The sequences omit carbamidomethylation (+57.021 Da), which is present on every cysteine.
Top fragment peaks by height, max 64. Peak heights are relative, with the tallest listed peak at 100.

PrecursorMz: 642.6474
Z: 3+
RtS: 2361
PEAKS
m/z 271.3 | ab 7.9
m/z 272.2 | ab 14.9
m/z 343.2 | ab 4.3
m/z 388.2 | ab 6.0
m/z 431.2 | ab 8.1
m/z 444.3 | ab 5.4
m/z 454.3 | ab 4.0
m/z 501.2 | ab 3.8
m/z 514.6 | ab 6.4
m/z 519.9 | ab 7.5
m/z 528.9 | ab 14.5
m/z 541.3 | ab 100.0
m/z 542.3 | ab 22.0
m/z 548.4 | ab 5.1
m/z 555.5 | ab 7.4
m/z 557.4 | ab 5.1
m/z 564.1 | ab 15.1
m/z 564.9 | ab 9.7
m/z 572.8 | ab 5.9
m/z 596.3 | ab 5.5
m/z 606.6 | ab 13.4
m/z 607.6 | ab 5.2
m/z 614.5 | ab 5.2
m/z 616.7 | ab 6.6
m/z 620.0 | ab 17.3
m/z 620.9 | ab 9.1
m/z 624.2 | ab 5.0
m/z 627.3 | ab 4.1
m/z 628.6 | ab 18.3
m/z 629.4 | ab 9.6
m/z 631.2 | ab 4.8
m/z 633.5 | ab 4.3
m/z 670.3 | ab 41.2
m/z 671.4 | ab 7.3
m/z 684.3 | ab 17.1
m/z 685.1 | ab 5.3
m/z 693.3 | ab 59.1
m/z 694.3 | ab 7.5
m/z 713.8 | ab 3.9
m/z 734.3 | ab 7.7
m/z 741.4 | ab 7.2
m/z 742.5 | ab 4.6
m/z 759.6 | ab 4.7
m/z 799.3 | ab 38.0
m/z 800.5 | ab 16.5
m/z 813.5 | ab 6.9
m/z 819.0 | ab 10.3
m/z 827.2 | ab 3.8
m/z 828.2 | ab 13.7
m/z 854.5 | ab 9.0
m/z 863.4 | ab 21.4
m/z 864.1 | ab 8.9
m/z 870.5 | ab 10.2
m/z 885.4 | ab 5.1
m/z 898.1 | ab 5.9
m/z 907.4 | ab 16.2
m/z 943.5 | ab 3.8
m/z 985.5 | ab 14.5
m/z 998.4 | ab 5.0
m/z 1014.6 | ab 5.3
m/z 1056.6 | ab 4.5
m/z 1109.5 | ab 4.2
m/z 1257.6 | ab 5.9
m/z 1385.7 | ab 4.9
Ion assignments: {"272.2": "y2", "343.2": "y3", "444.3": "y4", "541.3": "y5", "670.3": "y6", "799.3": "y7", "870.5": "y8", "985.5": "y9", "557.4": "y10++", "863.4": "y17++", "907.4": "y18++", "501.2": "b5", "813.5": "b9", "1056.6": "b11", "528.9": "b11++", "564.1": "b12++", "628.6": "b13++", "1385.7": "b14", "693.3": "b14++", "828.2": "b17++", "548.4": "y10-H2O++", "854.5": "y17-H2O++", "519.9": "b11-H2O++", "1109.5": "b12-H2O", "620.0": "b13-H2O++", "684.3": "b14-H2O++", "819.0": "b17-H2O++", "542.3": "y5 iso1", "671.4": "y6 iso1", "800.5": "y7 iso1"}
Shortlist:
#1 ISGDKPSGAQDAEEPTAPR - 0.99
Modifications: none
Chemical formula: C79H128N24O32
Calculated monoisotopic mass: 1924.9126 Da
Bonds covered: 12 of 18
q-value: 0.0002
Precursor neutral mass: 1924.920 Da

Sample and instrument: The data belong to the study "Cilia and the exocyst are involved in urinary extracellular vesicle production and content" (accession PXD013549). Sample source (organism): Canis lupus familiaris. Sample details: strain: MDCK; material: extracellular vesicles from conditioned medium; medium: MEM with 5% exosome-depleted FBS; extract: ultracentrifugation pellet, tryptic digest. Digestion was done with trypsin. The measurements were made on LTQ Orbitrap Elite. Low-resolution MS/MS; allow 0.5 m/z on fragment masses.